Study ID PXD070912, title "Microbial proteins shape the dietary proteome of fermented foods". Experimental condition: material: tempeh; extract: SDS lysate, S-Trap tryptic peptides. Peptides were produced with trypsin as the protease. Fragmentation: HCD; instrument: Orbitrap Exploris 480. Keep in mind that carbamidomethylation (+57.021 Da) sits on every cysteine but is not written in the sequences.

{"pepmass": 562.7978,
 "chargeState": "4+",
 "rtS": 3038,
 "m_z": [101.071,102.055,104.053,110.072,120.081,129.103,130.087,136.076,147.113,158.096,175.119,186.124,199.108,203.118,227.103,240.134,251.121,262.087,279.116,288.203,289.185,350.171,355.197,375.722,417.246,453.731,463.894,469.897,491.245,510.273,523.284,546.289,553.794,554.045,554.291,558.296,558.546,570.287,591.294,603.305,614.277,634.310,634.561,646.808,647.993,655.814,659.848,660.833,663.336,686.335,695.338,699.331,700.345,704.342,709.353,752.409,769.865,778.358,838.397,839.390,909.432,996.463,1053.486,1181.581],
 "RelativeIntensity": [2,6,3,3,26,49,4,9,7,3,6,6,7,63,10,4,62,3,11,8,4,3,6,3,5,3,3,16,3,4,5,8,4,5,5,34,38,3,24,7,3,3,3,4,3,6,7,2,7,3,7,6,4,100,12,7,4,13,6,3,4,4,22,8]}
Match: EGKDTTLGKLGELKDTASDAAK
ID confidence: fairly high
Formula: C94H162N26O37 | Calculated monoisotopic mass: 2247.1594 Da | Precursor error: +1.2 ppm | Intensity explained: 27% | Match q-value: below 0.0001 | Observed mass: 2247.162 Da | Residues the ladder does not order: E1-L7, G8-K9, G11-E12, T16-A17, S18-D19
Explained peaks: 102.055 [a1] | 129.103 [y1-H2O] | 130.087 [y1-NH3] | 147.113 [y1] | 289.185 [y3] | 453.731 [y9++] | 491.245 [y5] | 510.273 [y10++] | 558.296 [parent-H2O++++] | 558.546 [parent-NH3++++] | 603.305 [y12++] | 614.277 [b6-H2O] | 659.848 [y13++] | 663.336 [y7] | 752.409 [y15++] | 778.358 [y8]
Apparently also in the isolation window: FMPEKGSAEYEELR (3+, m/z 562.60): 175.119 [y1] | 279.116 [b2] | 288.203 [y2] | 417.246 [y3] | 546.289 [y4] | 709.353 [y5] | 838.397 [y6] | 909.432 [y7] | 996.463 [y8] | 1053.486 [y9] | 1181.581 [y10]